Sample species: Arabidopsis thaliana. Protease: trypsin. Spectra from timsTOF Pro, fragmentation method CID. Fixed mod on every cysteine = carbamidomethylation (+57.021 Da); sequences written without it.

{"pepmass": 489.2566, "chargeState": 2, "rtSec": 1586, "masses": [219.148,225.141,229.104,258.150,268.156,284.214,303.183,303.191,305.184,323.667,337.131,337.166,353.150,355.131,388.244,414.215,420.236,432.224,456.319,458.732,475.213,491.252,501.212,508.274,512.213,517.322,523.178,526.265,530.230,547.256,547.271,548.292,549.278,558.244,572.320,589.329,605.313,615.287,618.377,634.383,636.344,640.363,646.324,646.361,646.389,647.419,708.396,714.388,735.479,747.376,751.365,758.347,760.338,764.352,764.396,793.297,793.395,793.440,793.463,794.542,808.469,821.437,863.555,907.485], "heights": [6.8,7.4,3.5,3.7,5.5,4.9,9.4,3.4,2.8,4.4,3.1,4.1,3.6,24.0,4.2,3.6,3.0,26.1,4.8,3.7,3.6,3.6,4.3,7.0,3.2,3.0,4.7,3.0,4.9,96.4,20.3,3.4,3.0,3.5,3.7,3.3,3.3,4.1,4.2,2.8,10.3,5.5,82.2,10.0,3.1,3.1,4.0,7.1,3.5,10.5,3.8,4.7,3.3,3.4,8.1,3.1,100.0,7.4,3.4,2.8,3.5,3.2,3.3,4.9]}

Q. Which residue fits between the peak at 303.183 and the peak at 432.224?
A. Gap of 129.041 observed, consistent with residue mass 129.043 for glutamate (E).

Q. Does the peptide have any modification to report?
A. No reportable modification.

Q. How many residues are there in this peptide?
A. 8 residues long.

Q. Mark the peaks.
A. {"y2+ +QR": 303.183, "y3+ +E": 432.224, "y4+ +D": 547.256, "y5+ +V": 646.324, "y5++": 323.667, "y6+ +F": 793.395, "y3-H2O+": 414.215, "y4-NH3+": 530.230}

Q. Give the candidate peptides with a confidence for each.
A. ALFVDEQR - 99%

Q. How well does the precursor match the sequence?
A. The m/z should be 489.2562 in theory, so the error is +0.9 ppm.

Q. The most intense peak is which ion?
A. The m/z 793.395 peak is y6+, meaning the last 6 residues (FVDEQR), charge 1+.

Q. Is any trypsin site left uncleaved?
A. There are none.

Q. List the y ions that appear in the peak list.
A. y2, y3, y4, y5 and y6.